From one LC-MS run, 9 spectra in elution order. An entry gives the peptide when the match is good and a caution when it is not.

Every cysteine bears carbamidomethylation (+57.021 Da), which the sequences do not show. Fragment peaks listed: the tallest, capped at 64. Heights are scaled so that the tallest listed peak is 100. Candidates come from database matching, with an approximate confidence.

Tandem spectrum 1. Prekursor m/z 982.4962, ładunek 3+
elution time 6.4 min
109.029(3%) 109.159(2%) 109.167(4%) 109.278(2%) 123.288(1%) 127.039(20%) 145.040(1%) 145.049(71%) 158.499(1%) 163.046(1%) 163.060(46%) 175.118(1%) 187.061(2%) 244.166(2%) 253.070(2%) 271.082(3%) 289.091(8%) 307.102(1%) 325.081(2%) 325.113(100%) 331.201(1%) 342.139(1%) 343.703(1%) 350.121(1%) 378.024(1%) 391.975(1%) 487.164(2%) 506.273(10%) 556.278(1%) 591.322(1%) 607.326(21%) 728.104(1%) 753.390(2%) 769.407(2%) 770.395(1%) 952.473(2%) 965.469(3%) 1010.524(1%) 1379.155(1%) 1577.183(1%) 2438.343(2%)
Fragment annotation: nothing assigned
Sequence: no confident match

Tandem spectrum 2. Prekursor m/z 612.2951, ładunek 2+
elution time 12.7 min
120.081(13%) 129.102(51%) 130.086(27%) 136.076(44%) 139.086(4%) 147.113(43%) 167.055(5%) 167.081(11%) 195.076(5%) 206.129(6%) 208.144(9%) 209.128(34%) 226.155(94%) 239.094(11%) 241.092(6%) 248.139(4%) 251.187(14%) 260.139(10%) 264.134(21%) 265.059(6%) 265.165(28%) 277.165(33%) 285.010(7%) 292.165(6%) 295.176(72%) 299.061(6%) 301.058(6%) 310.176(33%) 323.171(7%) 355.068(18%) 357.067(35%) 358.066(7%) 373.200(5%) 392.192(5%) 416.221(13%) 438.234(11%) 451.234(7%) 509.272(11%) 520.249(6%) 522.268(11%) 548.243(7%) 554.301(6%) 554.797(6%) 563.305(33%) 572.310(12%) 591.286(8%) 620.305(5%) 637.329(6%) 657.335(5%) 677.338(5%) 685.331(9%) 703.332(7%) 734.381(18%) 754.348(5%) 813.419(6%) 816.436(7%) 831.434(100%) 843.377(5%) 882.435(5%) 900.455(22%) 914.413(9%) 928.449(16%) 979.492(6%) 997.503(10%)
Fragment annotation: y1-H2O = 129.102 | imm. Y = 136.076 | y1 = 147.113 | y2 = 310.176 | y1-NH3 = 130.086 | y4 = 438.234 | b10 = 914.413 | y7 = 637.329 | y2-H2O = 292.165 | b9 = 843.377 | y7-NH3 = 620.305
Sequence: RPADM[Oxidation]AAGGAYK
Confidence: 0.75

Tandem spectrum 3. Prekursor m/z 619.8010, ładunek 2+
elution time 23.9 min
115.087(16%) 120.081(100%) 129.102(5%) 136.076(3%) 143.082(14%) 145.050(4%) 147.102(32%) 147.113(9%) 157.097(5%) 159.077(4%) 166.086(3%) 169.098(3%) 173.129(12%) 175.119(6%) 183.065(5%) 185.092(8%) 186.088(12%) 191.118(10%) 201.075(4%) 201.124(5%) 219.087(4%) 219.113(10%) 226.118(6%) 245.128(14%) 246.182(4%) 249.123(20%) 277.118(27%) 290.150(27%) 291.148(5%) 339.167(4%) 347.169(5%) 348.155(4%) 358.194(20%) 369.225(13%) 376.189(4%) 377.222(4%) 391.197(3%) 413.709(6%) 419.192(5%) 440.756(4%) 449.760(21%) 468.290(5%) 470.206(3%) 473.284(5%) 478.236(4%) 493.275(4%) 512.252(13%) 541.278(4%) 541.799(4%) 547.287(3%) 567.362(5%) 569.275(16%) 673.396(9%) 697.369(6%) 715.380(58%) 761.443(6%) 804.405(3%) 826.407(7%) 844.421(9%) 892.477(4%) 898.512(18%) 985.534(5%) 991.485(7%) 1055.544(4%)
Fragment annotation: nothing assigned
Sequence: unknown

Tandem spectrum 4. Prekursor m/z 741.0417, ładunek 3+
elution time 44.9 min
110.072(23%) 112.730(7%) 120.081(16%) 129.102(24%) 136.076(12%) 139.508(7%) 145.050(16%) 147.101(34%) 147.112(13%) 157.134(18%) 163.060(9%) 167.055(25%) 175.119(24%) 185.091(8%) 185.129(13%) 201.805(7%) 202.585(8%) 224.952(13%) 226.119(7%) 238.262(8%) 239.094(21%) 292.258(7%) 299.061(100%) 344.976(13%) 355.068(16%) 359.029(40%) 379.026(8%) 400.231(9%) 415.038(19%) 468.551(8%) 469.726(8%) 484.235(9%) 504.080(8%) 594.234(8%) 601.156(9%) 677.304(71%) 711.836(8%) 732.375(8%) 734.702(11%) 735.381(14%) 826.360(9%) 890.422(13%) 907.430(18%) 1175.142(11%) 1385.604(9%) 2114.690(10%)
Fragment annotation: nothing assigned
Sequence: not identified

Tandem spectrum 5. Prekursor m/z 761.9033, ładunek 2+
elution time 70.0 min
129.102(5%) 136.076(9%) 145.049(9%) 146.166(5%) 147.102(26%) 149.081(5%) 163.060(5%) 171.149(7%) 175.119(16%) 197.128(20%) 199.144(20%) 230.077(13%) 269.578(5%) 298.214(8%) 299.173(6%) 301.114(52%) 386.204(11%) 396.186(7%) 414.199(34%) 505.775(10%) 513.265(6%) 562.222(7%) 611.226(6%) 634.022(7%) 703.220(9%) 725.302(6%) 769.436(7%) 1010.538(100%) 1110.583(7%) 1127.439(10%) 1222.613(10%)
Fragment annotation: y10 = 1010.538 | b4 = 301.114 | b5 = 414.199 | internal VP = 197.128 | y1 = 175.119 | b3 = 230.077 | a5 = 386.204 | y10++ = 505.775 | b5-H2O = 396.186 | y7 = 769.436 | internal GGAL = 299.173 | b6 = 513.265
Sequence: DGGALVPGSALSVSHR
Confidence: 0.90

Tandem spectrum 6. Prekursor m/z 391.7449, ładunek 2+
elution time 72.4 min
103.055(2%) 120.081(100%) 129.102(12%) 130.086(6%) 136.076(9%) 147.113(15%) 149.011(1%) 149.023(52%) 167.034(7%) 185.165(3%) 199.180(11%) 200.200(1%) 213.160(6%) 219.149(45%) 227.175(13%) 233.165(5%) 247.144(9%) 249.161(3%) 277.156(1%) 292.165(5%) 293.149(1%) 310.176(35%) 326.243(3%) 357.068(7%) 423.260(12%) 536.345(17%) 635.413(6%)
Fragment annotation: nothing assigned
Sequence: unassigned

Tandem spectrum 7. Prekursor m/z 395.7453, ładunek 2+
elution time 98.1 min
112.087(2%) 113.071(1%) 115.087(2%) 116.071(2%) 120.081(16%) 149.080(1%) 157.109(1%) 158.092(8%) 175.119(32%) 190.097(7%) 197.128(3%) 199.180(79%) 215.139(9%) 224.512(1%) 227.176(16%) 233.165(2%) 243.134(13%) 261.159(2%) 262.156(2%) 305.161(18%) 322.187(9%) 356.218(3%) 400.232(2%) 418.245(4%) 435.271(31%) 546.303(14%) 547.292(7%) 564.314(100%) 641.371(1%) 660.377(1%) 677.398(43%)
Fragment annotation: y5 = 564.314 | a2 = 199.180 | y6 = 677.398 | y1 = 175.119 | b2 = 227.176 | y5-H2O = 546.303 | y1-NH3 = 158.092 | y5-NH3 = 547.292 | imm. R-NH3 = 112.087 | y2 = 262.156 | y6-NH3 = 660.377 | y1-H2O = 157.109
Sequence: LLSSKSR
Confidence: 0.50

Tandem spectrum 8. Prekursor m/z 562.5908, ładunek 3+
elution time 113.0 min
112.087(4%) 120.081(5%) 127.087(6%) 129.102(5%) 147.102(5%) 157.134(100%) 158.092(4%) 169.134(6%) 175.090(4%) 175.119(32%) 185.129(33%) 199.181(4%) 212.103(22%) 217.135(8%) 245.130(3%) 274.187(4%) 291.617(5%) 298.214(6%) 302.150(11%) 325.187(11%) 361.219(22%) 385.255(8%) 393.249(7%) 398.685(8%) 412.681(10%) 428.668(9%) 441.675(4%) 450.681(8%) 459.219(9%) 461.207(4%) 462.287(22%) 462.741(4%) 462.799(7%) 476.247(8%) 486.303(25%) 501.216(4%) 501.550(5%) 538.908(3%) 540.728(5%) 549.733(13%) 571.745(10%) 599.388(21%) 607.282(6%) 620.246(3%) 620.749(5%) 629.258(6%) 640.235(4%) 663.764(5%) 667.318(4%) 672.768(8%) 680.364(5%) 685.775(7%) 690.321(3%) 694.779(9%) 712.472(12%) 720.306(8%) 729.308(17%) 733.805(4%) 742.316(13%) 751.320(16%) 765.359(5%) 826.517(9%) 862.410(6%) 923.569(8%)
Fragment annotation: nothing assigned
Sequence: unassigned

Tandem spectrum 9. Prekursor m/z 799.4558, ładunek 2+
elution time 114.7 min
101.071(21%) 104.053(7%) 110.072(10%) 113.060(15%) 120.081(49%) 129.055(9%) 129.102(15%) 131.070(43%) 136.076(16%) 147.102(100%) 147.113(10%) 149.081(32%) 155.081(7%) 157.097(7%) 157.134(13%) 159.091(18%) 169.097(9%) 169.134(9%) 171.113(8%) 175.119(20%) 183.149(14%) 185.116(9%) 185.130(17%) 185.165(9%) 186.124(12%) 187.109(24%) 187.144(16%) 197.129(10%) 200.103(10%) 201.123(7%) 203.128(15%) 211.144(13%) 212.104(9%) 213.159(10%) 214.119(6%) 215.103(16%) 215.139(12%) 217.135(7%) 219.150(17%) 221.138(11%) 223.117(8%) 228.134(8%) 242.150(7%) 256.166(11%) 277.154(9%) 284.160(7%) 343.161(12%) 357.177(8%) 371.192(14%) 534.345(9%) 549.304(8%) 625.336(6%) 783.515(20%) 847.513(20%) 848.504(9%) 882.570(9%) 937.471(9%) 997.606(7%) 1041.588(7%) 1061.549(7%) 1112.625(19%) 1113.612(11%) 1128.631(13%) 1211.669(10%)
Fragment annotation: y7 = 783.515 | y1 = 175.119 | b2 = 185.130 | b4 = 371.192 | a2 = 157.134 | y10 = 1128.631 | b3 = 256.166 | y8 = 882.570 | y9 = 997.606 | imm. M = 104.053
Sequence: LAADVMDVPTLIIAR
Confidence: 0.90

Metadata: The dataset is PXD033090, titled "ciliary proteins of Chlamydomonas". The sample was obtained from Chlamydomonas reinhardtii. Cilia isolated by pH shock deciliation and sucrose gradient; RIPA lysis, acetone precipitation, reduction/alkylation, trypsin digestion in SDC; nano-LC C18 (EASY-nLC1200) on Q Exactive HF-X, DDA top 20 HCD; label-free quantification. Enzyme: trypsin. MS/MS fragmentation: HCD.